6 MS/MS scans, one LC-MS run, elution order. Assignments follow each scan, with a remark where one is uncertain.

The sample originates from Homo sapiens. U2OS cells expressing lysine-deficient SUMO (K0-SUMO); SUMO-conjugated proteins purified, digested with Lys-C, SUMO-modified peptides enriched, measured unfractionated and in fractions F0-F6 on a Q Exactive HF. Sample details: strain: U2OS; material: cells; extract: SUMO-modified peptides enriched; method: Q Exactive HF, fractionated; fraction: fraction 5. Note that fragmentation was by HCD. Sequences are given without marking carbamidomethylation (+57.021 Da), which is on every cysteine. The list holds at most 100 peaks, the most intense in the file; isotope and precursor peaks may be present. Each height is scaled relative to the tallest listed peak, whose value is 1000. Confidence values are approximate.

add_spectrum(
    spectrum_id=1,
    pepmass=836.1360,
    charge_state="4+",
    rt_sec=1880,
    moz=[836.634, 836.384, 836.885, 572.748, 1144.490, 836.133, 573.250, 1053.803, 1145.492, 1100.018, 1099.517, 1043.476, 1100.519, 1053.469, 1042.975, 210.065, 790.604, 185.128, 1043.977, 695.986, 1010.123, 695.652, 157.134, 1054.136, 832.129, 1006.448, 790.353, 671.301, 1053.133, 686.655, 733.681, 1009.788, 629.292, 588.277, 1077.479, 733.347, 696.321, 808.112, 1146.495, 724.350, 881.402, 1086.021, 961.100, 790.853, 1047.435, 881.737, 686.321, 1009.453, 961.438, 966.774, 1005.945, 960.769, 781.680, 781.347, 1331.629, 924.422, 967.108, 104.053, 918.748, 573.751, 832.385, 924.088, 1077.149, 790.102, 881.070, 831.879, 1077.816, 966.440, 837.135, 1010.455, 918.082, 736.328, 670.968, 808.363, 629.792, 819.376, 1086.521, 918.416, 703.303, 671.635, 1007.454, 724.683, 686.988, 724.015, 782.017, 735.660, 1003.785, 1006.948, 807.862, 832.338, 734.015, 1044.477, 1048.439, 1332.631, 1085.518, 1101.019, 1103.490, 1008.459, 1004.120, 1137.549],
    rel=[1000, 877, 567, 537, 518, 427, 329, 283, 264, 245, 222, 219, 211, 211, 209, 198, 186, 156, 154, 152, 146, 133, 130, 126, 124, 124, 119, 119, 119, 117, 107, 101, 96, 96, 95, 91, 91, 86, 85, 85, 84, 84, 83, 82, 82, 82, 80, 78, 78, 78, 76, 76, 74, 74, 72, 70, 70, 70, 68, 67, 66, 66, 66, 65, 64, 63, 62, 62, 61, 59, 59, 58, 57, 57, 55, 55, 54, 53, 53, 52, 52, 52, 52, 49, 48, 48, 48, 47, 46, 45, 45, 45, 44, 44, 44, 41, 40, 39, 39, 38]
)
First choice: LAMEQQWLHGHPHMHGGHLPSQEDYYSR (confident, 99%)
Precursor error: +3.2 ppm | Source protein: Arginine-glutamic acid dipeptide repeats protein (RERE, Q9P2R6)
Peak labels: 836.634 is precursor^4+ M+2, 836.384 is precursor^4+ M+1, 836.885 is precursor^4+ M+3, 572.748 is y9^2+, 1144.490 is y9, 836.133 is precursor^4+, 573.250 is y9^2+ M+1, 1053.803 is y26^3+ M+2, 1145.492 is y9 M+1, 1100.018 is b19^2+ M+1, 1099.517 is b19^2+, 1043.476 is b18^2+ M+1, 1100.519 is b19^2+ M+2, 1053.469 is y26^3+ M+1, 1042.975 is b18^2+, 790.604 is y26^4+ M+2, 185.128 is b2, 1043.977 is b18^2+ M+2, 695.986 is b18^3+ M+1, 1010.123 is y25^3+ M+2, 695.652 is b18^3+, 157.134 is a2, 1054.136 is y26^3+ M+3, 832.129 is precursor-17^4+ M+1, 1006.448 is y17^2+ M+1, 790.353 is y26^4+ M+1, 671.301 is y17^3+ M+1, 1053.133 is y26^3+, 733.681 is b19^3+ M+1, 1009.788 is y25^3+ M+1, 629.292 is y10^2+, 588.277 is y4, 733.347 is b19^3+, 696.321 is b18^3+ M+2, 808.112 is y27^4+ M+1, 1146.495 is y9 M+2, 881.402 is y22^3+ M+1, 790.853 is y26^4+ M+3, 1047.435 is y8, 881.737 is y22^3+ M+2, 1009.453 is y25^3+, 966.774 is y24^3+ M+1, 1005.945 is y17^2+, 781.680 is y20^3+ M+1, 781.347 is y20^3+, 1331.629 is b11, 967.108 is y24^3+ M+2, 104.053 is imm(M), 573.751 is y9^2+ M+2, 832.385 is precursor-17^4+ M+2, 790.102 is y26^4+, 881.070 is y22^3+, 831.879 is precursor-17^4+, 966.440 is y24^3+, 1010.455 is y25^3+ M+3, 670.968 is y17^3+, 808.363 is y27^4+ M+2, 629.792 is y10^2+ M+1, 703.303 is y5, 671.635 is y17^3+ M+2, 1007.454 is y17^2+ M+3, 782.017 is y20^3+ M+2, 735.660 is y19^3+, 1006.948 is y17^2+ M+2, 807.862 is y27^4+, 734.015 is b19^3+ M+2, 1044.477 is b18^2+ M+3, 1048.439 is y8 M+1, 1332.631 is b11 M+1, 1101.019 is b19^2+ M+3, 1137.549 is b9

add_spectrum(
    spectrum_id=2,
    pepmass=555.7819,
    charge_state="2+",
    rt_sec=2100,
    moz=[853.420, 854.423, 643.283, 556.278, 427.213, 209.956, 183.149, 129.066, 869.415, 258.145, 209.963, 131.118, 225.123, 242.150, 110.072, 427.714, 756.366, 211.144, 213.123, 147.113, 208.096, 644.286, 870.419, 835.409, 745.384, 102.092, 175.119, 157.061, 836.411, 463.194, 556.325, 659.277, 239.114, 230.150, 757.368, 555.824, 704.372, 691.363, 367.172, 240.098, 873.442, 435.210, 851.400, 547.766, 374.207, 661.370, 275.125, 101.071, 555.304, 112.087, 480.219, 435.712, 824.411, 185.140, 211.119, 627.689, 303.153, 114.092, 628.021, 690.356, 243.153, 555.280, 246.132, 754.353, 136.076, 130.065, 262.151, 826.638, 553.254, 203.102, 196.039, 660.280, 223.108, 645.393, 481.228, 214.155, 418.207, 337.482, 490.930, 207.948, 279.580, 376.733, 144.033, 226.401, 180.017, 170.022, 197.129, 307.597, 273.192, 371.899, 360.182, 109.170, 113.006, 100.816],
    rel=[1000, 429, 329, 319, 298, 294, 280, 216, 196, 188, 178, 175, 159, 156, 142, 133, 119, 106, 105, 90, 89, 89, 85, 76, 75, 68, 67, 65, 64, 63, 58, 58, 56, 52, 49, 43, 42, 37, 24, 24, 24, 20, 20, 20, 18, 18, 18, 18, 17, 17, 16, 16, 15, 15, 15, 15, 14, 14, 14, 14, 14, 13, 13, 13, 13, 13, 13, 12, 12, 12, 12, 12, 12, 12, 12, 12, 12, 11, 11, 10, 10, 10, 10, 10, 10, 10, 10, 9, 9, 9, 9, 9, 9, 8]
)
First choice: [+42.0106]-NTPLYFADK (possible, 40%); else something unlisted (possible, 60%)
Peak labels: 129.066 is a1, 147.113 is y1, 157.061 is b1, 240.098 is b2-18, 136.076 is imm(Y)

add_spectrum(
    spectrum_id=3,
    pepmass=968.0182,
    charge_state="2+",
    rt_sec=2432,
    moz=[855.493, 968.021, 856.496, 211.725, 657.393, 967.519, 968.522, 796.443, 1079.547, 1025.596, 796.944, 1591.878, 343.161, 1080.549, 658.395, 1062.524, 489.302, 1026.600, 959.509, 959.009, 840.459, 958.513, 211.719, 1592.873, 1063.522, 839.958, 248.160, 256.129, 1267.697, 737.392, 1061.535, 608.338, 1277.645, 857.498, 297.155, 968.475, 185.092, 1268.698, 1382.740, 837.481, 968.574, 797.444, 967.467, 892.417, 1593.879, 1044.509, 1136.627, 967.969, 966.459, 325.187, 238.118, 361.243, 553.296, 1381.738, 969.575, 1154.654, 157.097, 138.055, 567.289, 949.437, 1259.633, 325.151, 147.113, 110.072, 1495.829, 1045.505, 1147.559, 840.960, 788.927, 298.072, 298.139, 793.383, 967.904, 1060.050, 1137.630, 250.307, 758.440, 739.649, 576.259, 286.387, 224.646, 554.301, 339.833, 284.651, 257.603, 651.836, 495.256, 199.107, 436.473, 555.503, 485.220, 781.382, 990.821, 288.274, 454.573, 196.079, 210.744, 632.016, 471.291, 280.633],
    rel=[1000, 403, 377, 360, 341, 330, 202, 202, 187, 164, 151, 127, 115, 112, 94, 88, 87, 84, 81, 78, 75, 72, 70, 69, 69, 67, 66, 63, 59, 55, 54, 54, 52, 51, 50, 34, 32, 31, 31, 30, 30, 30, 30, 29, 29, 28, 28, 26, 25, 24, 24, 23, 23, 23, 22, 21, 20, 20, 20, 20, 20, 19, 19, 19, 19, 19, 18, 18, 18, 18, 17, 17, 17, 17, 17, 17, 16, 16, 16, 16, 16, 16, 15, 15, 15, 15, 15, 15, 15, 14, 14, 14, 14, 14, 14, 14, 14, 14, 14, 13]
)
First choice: SPASPLNNQGIPTPAQLTK at M+1 (probable, 90%)
Source protein: BTB/POZ domain-containing protein KCTD1 (KCTD1, Q719H9)
Peak labels: 855.493 is y8, 968.021 is precursor^2+ M+1, 856.496 is y8 M+1, 657.393 is y6, 967.519 is precursor^2+, 968.522 is precursor^2+ M+2, 796.443 is y15^2+, 1079.547 is b11, 1025.596 is y10, 796.944 is y15^2+ M+1, 1591.878 is y15, 343.161 is b4, 1080.549 is b11 M+1, 658.395 is y6 M+1, 1062.524 is b11-17, 489.302 is y4, 1026.600 is y10 M+1, 959.509 is precursor-18^2+ M+2, 959.009 is precursor-18^2+ M+1, 840.459 is y16^2+ M+1, 958.513 is precursor-18^2+, 1592.873 is y15 M+1, 1063.522 is b11-17 M+1, 839.958 is y16^2+, 248.160 is y2, 256.129 is b3, 1267.697 is y12, 1061.535 is b11-18, 608.338 is int(PTPAQL), 1277.645 is b13, 857.498 is y8 M+2, 297.155 is int(PAQ), 185.092 is b2, 1268.698 is y12 M+1, 1382.740 is y13 M+1, 837.481 is y8-18, 797.444 is y15^2+ M+2, 892.417 is b9-17, 1593.879 is y15 M+2, 1136.627 is y11-17, 325.187 is int(PLN), 238.118 is b3-18, 361.243 is y3, 553.296 is b6, 1381.738 is y13, 157.097 is a2, 567.289 is int(PLNNQ), 949.437 is b10-17, 1259.633 is b13-18, 325.151 is b4-18, 147.113 is y1, 840.960 is y16^2+ M+2, 1137.630 is y11-17 M+1, 758.440 is y7, 554.301 is b6 M+1, 495.256 is int(PTPAQ), 199.107 is int(PT), 781.382 is b8, 471.291 is y4-18

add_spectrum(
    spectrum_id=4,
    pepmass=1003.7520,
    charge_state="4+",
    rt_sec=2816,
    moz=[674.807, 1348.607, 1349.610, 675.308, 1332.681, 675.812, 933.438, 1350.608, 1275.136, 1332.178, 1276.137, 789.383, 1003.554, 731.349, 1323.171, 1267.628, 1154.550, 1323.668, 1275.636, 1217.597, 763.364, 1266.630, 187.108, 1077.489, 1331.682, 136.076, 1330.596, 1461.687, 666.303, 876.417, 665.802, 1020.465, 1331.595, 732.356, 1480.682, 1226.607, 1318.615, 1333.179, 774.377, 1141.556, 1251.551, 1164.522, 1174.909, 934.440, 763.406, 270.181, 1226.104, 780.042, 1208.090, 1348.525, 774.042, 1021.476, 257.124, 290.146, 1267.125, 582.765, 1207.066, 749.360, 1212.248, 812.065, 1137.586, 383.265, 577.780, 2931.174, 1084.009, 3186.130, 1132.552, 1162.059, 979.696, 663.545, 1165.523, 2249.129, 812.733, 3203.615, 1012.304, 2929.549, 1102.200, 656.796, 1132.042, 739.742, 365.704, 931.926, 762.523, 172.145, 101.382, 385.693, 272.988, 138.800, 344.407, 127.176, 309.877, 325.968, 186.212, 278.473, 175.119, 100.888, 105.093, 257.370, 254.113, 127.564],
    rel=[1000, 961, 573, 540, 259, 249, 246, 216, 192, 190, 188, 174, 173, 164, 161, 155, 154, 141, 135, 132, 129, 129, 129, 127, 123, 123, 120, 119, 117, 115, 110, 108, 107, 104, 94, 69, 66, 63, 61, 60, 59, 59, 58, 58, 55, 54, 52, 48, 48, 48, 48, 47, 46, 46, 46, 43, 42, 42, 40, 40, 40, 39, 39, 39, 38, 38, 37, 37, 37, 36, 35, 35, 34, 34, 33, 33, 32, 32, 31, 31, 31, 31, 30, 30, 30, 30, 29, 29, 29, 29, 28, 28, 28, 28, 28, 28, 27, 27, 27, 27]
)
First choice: ETNKGN[+0.9840]GQGEDRNLLYYSKLGLVIPSSGSGSGNQSIDR (possible, 40%); else ETNKGNGQGEDRNLLYYSKLGLVIPSSGSGSGNQSIDR at M+1 (unlikely, 25%); else ETNKGNGQGEDRN[+0.9840]LLYYSKLGLVIPSSGSGSGNQSIDR (unlikely, 10%); else ETN[+0.9840]KGNGQGEDRNLLYYSKLGLVIPSSGSGSGNQSIDR (unlikely, 10%); else something unlisted (unlikely, 15%)
Source protein: Zinc finger and BTB domain-containing protein 21 (ZBTB21, Q9ULJ3)
Peak labels, taking the likeliest candidate: 674.807 is y14^2+, 1348.607 is y14, 1349.610 is y14 M+1, 675.308 is y14^2+ M+1, 675.812 is y14^2+ M+2, 933.438 is y9, 1350.608 is y14 M+2, 789.383 is y7, 731.349 is y15^2+, 1267.628 is b23-17^2+, 1217.597 is b22-18^2+, 1077.489 is y11, 136.076 is imm(Y), 1330.596 is y14-18, 1461.687 is y15, 666.303 is y14-18^2+ M+1, 876.417 is y8, 665.802 is y14-18^2+, 1020.465 is y10, 1331.595 is y14-18 M+1, 1141.556 is b20^2+, 1251.551 is y13, 1164.522 is y12, 1174.909 is b34^3+, 934.440 is y9 M+1, 270.181 is int(GLV), 1021.476 is y10 M+1, 290.146 is y2, 582.765 is y12^2+, 383.265 is int(LGLV), 1165.523 is y12 M+1, 175.119 is y1

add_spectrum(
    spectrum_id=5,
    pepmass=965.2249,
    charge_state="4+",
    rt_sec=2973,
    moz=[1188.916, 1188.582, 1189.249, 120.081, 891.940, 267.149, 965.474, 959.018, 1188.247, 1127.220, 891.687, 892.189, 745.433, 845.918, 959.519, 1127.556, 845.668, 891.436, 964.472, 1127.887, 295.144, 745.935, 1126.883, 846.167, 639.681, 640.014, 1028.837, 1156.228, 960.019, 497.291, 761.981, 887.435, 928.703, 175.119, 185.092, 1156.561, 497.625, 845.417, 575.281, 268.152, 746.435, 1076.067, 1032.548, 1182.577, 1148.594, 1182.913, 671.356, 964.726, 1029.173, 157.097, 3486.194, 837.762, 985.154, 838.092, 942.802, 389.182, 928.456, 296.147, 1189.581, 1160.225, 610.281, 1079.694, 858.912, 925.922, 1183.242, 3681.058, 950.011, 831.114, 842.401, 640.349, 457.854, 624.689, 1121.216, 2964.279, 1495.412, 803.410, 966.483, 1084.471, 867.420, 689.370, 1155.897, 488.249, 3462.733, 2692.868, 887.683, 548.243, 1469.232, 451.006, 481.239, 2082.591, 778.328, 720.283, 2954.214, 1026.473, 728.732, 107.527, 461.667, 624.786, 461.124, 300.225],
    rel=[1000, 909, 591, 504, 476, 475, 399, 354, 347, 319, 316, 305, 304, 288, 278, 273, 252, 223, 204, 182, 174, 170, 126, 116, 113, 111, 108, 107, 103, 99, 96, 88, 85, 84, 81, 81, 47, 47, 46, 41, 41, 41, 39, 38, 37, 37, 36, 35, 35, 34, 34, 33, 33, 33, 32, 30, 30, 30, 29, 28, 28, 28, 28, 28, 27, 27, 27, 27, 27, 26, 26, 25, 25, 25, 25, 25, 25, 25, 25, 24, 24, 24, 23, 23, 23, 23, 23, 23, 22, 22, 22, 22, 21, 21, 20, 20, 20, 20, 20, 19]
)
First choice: FFPSPAQEGAWESQGSSFPSQDPVLGLREPARPER at M+1 (probable, 85%); else something unlisted (unlikely, 15%)
Source protein: Zinc finger protein 746 (ZNF746, Q6NUN9)
Peak labels: 1188.916 is y33^3+ M+2, 1188.582 is y33^3+ M+1, 1189.249 is y33^3+ M+3, 120.081 is imm(F), 891.940 is y33^4+ M+2, 267.149 is a2, 959.018 is y17^2+, 1188.247 is y33^3+, 1127.220 is y31^3+ M+1, 891.687 is y33^4+ M+1, 892.189 is y33^4+ M+3, 745.433 is y13^2+, 959.519 is y17^2+ M+1, 1127.556 is y31^3+ M+2, 891.436 is y33^4+, 1127.887 is y31^3+ M+3, 295.144 is b2, 745.935 is y13^2+ M+1, 1126.883 is y31^3+, 639.681 is y17^3+, 640.014 is y17^3+ M+1, 1156.228 is y32^3+ M+1, 960.019 is y17^2+ M+2, 497.291 is y13^3+, 175.119 is y1, 1156.561 is y32^3+ M+2, 497.625 is y13^3+ M+1, 268.152 is a2 M+1, 746.435 is y13^2+ M+2, 1076.067 is y19^2+, 1032.548 is y18^2+, 985.154 is y27^3+, 296.147 is b2 M+1, 610.281 is int(PSPAQE), 950.011 is y17-18^2+, 640.349 is y17^3+ M+2, 1155.897 is y32^3+, 481.239 is int(PSPAQ)

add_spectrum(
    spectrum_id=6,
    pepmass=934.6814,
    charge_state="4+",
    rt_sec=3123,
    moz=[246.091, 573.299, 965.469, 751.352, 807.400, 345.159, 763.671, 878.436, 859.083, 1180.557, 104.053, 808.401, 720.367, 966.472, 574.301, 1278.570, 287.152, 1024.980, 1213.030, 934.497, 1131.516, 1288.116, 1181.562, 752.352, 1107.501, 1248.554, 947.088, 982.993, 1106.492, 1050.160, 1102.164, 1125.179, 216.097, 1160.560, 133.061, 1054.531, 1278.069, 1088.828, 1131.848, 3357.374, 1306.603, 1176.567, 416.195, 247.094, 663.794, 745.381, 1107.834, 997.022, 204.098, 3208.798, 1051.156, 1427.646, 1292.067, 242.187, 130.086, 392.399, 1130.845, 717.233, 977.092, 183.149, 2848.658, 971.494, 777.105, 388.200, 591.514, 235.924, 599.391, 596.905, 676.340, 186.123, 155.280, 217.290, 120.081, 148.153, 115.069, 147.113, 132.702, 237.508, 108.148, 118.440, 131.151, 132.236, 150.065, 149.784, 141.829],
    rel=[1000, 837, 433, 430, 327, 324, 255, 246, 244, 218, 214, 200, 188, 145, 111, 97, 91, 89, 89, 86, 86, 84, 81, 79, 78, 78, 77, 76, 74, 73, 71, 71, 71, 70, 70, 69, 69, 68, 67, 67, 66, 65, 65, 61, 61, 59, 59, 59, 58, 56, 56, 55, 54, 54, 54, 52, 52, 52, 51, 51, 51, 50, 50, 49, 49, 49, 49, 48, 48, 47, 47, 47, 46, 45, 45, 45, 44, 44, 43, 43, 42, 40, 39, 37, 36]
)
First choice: MNVAGDLFQNGEFATHHSPDSWISQSASFPSNQK at M+1 (probable, 90%)
Source protein: Zinc finger MYM-type protein 5 (ZMYM5, Q9UJ78)
Peak labels: 246.091 is b2, 573.299 is y5, 965.469 is y9, 807.400 is y7, 345.159 is b3, 878.436 is y8, 1180.557 is y11, 104.053 is imm(M), 808.401 is y7 M+1, 720.367 is y6, 966.472 is y9 M+1, 574.301 is y5 M+1, 1278.570 is b23^2+ M+1, 287.152 is y5^2+, 1181.562 is y11 M+1, 216.097 is int(SQ), 1278.069 is b23^2+, 416.195 is b4, 247.094 is b2 M+1, 130.086 is y1-17, 1130.845 is y31^3+, 388.200 is a4, 120.081 is imm(F), 147.113 is y1